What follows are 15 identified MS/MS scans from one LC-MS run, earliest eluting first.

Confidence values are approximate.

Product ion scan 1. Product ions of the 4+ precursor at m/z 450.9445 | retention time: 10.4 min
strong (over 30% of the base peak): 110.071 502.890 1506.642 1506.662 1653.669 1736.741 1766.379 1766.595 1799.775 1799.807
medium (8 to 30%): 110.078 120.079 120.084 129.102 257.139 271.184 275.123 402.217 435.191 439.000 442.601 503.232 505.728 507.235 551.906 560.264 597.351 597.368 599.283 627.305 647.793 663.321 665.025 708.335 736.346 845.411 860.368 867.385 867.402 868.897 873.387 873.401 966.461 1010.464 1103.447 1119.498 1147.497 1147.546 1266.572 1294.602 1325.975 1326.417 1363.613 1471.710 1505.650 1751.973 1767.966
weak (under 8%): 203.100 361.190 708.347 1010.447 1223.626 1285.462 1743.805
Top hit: [Gln->pyro-Glu]-QPKDFHHHHFPDM[Oxidation]E
P(correct): 90%
Other candidates: -
Taxon: Homo sapiens
Measured neutral mass: 1799.749 Da
Residues whose order the peaks leave open: Q1-F5, P11-D12
Peak annotations:
ion	m/z
H immonium	110.07
F immonium	120.08
b4-NH3+	435.19
b12+++	502.89
b8++	505.73
b13+++	551.91
b5+	599.28
b10++	647.79
a6+	708.35
b6+	736.35
b7+	873.40
b8+	1010.46
b9+	1147.50
b10+	1294.60
b12+	1506.66
b13+	1653.67

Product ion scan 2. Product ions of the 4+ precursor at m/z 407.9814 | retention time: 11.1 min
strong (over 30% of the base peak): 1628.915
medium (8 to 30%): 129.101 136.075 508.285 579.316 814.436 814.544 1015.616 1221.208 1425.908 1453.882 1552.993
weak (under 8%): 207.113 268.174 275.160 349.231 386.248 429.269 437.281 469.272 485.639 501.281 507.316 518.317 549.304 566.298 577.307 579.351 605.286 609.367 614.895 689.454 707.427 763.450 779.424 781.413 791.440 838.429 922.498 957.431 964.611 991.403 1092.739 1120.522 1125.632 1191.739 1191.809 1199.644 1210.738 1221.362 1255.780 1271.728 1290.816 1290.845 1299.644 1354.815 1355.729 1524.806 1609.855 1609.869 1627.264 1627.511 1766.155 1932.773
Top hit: RKEYTLMKAYRVA
P(correct): 90%
Other candidates: -
Taxon: Homo sapiens
Measured neutral mass: 1627.896 Da
Residues whose order the peaks leave open: R1-Y4, T5-L6, Y10-A13
Peak annotations:
ion	m/z
Y immonium	136.08
b2-NH3+	268.17
a3+	386.25
y4+	508.29
b4+	577.31
y5+	579.32
y6+	707.43
b6+	791.44
b7+	922.50

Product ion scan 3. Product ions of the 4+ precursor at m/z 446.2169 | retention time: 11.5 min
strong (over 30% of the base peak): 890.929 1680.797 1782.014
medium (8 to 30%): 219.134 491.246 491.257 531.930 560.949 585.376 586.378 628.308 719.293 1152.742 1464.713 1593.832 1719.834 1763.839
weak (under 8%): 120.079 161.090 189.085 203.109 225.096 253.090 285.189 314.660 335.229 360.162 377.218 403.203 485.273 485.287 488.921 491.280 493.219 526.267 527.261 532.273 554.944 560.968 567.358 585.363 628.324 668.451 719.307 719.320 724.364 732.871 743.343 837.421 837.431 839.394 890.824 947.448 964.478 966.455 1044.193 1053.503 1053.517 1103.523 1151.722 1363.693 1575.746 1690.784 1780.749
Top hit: TSEGVRYFVDHNTRT
P(correct): 99%
Other candidates: -
Taxon: Homo sapiens
Measured neutral mass: 1780.838 Da
Residues whose order the peaks leave open: G4-V9, T13-R14
Peak annotations:
ion	m/z
F immonium	120.08
a2+	161.09
b2+	189.09
y5++	314.66
y3+	377.22
y12+++	488.92
y4+	491.26
y13+++	531.93
b14+++	554.94
y14+++	560.95
y5+	628.32
y12-NH3++	724.36
y12++	732.87
y6+	743.34
y12+	1464.71
y13-H2O+	1575.75
y14+	1680.80

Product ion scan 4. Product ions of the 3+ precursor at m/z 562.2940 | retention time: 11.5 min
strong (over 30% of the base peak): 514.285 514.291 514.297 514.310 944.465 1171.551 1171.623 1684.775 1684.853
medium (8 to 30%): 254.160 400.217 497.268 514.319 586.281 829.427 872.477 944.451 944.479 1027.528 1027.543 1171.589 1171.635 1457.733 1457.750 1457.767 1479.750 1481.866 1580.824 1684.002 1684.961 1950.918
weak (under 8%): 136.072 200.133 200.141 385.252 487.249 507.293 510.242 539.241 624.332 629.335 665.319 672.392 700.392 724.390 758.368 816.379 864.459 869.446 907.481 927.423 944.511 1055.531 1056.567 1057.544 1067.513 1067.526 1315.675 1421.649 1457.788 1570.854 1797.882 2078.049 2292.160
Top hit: NIKRTQWEDPRLE
P(correct): 99%
Other candidates: -
Taxon: Homo sapiens
Measured neutral mass: 1683.860 Da
Residues whose order the peaks leave open: R4-Q6, P10-E13
Peak annotations:
ion	m/z
a2+	200.14
y3-NH3+	400.22
y4-NH3+	497.27
y4+	514.30
KRTQ internal	514.31
y5+	629.34
y10++	665.32
y6+	758.37
y7-NH3+	927.42
y7+	944.45
b8+	1056.57
b9+	1171.59
y11+	1457.75
y12+	1570.85

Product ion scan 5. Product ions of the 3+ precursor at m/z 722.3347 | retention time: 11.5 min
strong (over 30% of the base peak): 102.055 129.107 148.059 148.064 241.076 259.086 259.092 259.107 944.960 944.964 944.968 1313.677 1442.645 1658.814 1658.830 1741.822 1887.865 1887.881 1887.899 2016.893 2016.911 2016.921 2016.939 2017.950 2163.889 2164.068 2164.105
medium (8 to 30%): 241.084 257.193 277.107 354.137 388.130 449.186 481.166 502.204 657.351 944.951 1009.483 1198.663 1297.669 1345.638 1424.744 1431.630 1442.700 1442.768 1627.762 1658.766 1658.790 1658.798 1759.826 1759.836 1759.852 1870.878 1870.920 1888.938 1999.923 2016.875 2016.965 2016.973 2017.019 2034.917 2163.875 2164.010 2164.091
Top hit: KKSLLSHEFQDETDTEEE
P(correct): 90%
Other candidates: -
Taxon: Homo sapiens
Measured neutral mass: 2163.982 Da
Residues whose order the peaks leave open: S3-Q10, T13-D14
Peak annotations:
ion	m/z
E immonium	102.06
y1+	148.06
b2+	257.19
y2-H2O+	259.09
y2+	277.11
y3-H2O+	388.13
b11++	657.35
b16++	944.95
b17++	1009.48
b10+	1198.66
b11+	1313.68
b12-H2O+	1424.74
b12+	1442.70
b14+	1658.80
b15-H2O+	1741.82
b15+	1759.85
b16-H2O+	1870.88
b17-H2O+	1999.92
b17+	2017.95

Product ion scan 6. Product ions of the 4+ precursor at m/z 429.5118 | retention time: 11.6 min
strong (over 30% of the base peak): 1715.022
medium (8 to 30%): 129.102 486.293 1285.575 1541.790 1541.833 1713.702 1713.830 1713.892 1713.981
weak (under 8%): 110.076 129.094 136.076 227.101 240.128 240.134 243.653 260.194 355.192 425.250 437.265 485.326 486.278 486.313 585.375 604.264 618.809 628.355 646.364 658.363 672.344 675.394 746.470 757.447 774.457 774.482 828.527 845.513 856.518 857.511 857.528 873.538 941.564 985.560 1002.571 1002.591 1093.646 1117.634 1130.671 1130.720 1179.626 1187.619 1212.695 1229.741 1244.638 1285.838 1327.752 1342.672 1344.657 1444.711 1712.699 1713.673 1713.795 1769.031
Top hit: KLRNYVVEKVPEKL
P(correct): 99%
Other candidates: -
Taxon: Homo sapiens
Measured neutral mass: 1714.018 Da
Residues whose order the peaks leave open: K1-Y5, P11-E12, K13-L14
Peak annotations:
ion	m/z
Y immonium	136.08
y4++	243.65
y2+	260.19
prec-NH3++++	425.25
b7++	437.27
y4+	486.29
b5-NH3+	658.36
b5+	675.39
a6+	746.47
b6-NH3+	757.45
b6+	774.46
b7-NH3+	856.52
b7+	873.54
y8+	941.56
b8-NH3+	985.56
b8+	1002.57
b9+	1130.67
b10-NH3+	1212.70
b10+	1229.74
prec+	1715.02

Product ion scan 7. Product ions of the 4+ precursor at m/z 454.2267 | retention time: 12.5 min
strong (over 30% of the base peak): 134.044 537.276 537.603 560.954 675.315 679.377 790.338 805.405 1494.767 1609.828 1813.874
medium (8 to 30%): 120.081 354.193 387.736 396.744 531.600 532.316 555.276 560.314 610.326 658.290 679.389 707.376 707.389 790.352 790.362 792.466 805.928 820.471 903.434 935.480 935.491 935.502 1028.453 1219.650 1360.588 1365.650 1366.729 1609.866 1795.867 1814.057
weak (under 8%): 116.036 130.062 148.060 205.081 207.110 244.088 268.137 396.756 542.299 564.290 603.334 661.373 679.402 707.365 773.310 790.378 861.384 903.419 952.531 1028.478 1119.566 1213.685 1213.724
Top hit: RKTSSFLDQRFQDAD
P(correct): 99%
Other candidates: -
Taxon: Homo sapiens
Measured neutral mass: 1812.878 Da
Residues whose order the peaks leave open: R1-S5, Q9-R10
Peak annotations:
ion	m/z
y1-H2O+	116.04
F immonium	120.08
y1+	134.04
y2+	205.08
b6++	354.19
a5+	532.32
b13+++	537.28
b5-H2O+	542.30
b5+	560.31
b14+++	560.95
b10++	610.33
a6+	679.39
b6+	707.39
a7+	792.47
b13++	805.41
b7+	820.47
y7-H2O+	861.38
b8+	935.49
b10+	1219.65
b11+	1366.73
b12+	1494.77
b13+	1609.83
prec+	1813.87

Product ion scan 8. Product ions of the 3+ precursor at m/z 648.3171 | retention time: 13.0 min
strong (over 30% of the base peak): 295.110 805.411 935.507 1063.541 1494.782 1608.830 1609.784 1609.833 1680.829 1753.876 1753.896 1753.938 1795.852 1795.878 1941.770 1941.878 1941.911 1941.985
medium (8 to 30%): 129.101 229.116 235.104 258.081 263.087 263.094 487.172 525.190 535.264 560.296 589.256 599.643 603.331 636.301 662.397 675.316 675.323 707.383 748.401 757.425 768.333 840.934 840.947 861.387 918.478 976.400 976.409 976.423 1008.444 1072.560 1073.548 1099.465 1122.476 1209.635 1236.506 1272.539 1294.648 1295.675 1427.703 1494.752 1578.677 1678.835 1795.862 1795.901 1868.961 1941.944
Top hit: RKTSSFLDQRFQDADE
P(correct): 90%
Other candidates: -
Taxon: Homo sapiens
Measured neutral mass: 1941.929 Da
Residues whose order the peaks leave open: R1-F6, L7-D8, R10-Q12
Peak annotations:
ion	m/z
y2+	263.09
QRFQ internal	560.30
b6+	707.38
b13++	805.41
b14++	840.93
b8-NH3+	918.48
b8+	935.51
y8+	1008.44
b9+	1063.54
b12+	1494.78
b13+	1609.78
b14+	1680.83
b15+	1795.88

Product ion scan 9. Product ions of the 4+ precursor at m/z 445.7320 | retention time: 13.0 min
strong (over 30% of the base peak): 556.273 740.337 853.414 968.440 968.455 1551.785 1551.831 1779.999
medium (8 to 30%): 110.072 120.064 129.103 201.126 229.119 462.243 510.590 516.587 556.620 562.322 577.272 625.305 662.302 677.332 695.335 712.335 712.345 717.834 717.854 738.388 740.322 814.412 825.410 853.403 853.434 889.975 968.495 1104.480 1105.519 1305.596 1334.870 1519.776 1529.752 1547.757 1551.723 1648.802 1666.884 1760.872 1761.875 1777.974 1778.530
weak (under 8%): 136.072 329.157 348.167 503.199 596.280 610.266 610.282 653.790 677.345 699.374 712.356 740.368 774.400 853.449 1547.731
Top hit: LDGRTFYIDHNSKIT
P(correct): 99%
Other candidates: -
Taxon: Homo sapiens
Measured neutral mass: 1778.899 Da
Residues whose order the peaks leave open: G3-Y7, N11-K13
Peak annotations:
ion	m/z
H immonium	110.07
y1+	120.06
Y immonium	136.07
a2+	201.13
b2+	229.12
DGR internal	329.16
GRTF internal	462.24
b13+++	516.59
y14+++	556.27
y5+	562.32
y6+	699.37
y7+	814.41
y14-NH3++	825.41
b7+	853.41
b13-H2O+	1529.75
b13+	1547.76
y13+	1551.79
y14-H2O+	1648.80

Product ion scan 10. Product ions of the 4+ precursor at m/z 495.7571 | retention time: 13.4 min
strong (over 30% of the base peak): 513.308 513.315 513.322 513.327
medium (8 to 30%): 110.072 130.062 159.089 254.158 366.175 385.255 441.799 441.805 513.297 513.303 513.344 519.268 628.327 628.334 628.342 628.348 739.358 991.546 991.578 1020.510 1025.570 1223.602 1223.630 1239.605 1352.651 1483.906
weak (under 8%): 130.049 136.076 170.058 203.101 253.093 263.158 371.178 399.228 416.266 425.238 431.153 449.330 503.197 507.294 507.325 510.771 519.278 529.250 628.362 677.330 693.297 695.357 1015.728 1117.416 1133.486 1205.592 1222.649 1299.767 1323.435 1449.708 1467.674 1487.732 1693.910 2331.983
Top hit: IDHNSKITQWEDPRLQ
P(correct): 90%
Other candidates: -
Taxon: Homo sapiens
Measured neutral mass: 1978.999 Da
Residues whose order the peaks leave open: I1-H3, N4-K6, I7-Q9, R14-Q16
Peak annotations:
ion	m/z
H immonium	110.07
y1-NH3+	130.05
W immonium	159.09
b3+	366.18
y3-NH3+	399.23
y3+	416.27
WED internal	431.15
y4+	513.32
b9++	519.27
y5+	628.34
b6-H2O+	677.33
b6+	695.36
b9-NH3+	1020.51
b10-H2O+	1205.59
b10+	1223.63
b11+	1352.65
b12+	1467.67

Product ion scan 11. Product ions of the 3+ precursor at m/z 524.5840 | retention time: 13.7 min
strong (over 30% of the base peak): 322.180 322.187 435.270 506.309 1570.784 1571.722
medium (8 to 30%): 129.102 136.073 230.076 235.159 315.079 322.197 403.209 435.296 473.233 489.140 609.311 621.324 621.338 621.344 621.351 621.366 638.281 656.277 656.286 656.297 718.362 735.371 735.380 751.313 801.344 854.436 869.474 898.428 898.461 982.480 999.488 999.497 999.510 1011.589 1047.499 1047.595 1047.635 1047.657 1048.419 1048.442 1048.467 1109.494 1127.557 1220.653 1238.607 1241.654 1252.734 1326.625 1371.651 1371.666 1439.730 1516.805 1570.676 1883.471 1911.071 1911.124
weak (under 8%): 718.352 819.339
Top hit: EADEKTYNDALFR
P(correct): 99%
Other candidates: -
Taxon: Homo sapiens
Measured neutral mass: 1570.730 Da
Residues whose order the peaks leave open: E1-A2, D3-K5, F12-R13
Peak annotations:
ion	m/z
Y immonium	136.07
y2+	322.19
y3+	435.27
y4+	506.31
y5+	621.34
b6-H2O+	656.29
y6-NH3+	718.35
y6+	735.38
y7+	898.43
y8+	999.49
b9-H2O+	1048.42
y10-H2O+	1238.61
y11+	1371.65
prec+	1571.72

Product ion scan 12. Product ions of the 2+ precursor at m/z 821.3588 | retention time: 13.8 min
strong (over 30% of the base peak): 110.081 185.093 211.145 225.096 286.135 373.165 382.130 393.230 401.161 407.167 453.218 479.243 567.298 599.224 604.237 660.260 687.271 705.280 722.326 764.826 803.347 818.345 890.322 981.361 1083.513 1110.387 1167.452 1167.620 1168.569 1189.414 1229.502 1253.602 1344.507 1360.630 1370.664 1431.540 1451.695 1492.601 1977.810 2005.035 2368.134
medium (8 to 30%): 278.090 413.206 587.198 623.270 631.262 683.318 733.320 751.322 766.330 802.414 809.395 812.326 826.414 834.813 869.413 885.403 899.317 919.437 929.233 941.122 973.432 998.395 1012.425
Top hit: IPSDTFYDHEDTTT
P(correct): 90%
Other candidates: -
Taxon: Homo sapiens
Measured neutral mass: 1640.703 Da
Residues whose order the peaks leave open: I1-P2, T5-F6, Y7-T14
Peak annotations:
ion	m/z
b2+	211.15
b4+	413.21
y8+	981.36
y10+	1229.50
y11+	1344.51
y12+	1431.54

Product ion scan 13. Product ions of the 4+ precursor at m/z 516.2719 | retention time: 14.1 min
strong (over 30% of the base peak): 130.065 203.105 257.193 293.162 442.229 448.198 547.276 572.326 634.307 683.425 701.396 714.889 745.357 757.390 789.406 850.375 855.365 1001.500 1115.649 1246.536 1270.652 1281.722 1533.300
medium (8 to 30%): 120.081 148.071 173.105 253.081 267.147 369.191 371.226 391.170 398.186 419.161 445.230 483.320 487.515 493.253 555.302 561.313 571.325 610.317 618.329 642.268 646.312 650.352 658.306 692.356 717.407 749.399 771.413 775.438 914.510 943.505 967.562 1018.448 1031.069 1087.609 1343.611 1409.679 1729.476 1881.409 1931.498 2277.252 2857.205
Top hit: TPKDIKLTAFPSESVKEGD
P(correct): 90%
Other candidates: -
Taxon: Homo sapiens
Measured neutral mass: 2061.058 Da
Residues whose order the peaks leave open: T1-D4, I5-F10, S12-E13, K16-D19
Peak annotations:
ion	m/z
F immonium	120.08
b4+	442.23
y4+	448.20
y5+	547.28
y6+	634.31
b13++	714.89
b14-H2O++	749.40
y8+	850.38
b10+	1115.65
b12-H2O+	1281.72

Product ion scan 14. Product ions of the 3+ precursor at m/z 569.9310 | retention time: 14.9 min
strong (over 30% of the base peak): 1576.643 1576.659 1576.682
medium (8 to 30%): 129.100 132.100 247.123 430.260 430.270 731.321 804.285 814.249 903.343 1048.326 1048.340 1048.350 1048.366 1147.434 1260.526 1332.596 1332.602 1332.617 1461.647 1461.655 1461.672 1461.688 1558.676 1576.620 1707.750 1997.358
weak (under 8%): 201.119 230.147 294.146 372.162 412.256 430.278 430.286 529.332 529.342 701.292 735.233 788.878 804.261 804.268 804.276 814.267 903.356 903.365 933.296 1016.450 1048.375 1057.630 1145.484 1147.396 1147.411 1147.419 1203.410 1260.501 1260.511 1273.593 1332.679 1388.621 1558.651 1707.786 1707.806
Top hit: STKLVSFHDDSDEDL
P(correct): 90%
Other candidates: -
Taxon: Homo sapiens
Measured neutral mass: 1706.771 Da
Residues whose order the peaks leave open: S1-L4, S6-D12
Peak annotations:
ion	m/z
y1+	132.10
b4-H2O+	412.26
b4+	430.27
b5+	529.33
b13++	731.32
y11-H2O+	1260.50
b12+	1332.60
b13+	1461.65
b14-H2O+	1558.68
b14+	1576.68

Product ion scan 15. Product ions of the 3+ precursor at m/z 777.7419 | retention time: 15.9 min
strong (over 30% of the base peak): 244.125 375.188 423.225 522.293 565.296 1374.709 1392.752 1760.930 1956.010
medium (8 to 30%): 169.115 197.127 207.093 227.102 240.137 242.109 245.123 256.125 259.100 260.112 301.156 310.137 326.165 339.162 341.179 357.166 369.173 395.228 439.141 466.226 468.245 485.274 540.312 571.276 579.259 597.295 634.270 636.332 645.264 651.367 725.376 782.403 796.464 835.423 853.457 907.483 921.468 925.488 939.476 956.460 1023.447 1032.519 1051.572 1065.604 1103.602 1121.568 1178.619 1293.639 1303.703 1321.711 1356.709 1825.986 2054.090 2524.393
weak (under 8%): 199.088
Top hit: EPTLVQKEPVEAAPAAEPVPAST
P(correct): 90%
Other candidates: -
Taxon: Homo sapiens
Measured neutral mass: 2330.204 Da
Residues whose order the peaks leave open: E1-P2, T3-V5, Q6-K7, P9-A12, P14-E17, P18-V19, A21-T23
Peak annotations:
ion	m/z
b2+	227.10
AAP internal	240.14
b3-H2O+	310.14
y4+	375.19
b4-H2O+	423.23
PVEAA internal	468.25
VQKE internal	485.27
b5-H2O+	522.29
b5+	540.31
b7+	796.46
b8-H2O+	907.48
y10-H2O+	921.47
b8+	925.49
y10+	939.48
b10-H2O+	1103.60
b12-H2O+	1303.70
b12+	1321.71
b13-H2O+	1374.71
b13+	1392.75
b17+	1760.93
b20+	2054.09

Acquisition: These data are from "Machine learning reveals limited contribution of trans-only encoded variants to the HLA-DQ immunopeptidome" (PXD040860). Source organism: Homo sapiens. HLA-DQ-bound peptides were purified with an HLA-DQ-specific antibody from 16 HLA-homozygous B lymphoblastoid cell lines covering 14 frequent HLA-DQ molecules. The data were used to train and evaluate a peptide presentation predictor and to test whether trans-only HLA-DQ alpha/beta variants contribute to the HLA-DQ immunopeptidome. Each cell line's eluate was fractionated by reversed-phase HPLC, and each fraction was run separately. Conditions of this sample: run type: fraction series; material: HLA-homozygous B lymphoblastoid cells; medium: RPMI with 15% fetal bovine serum and sodium pyruvate; extract: HLA-DQ-bound peptides (SPVL3 antibody affinity eluate); fraction: RP-HPLC fraction 19. No protease step here; the peptides were measured undigested. Acquisition was done on TripleTOF 5600.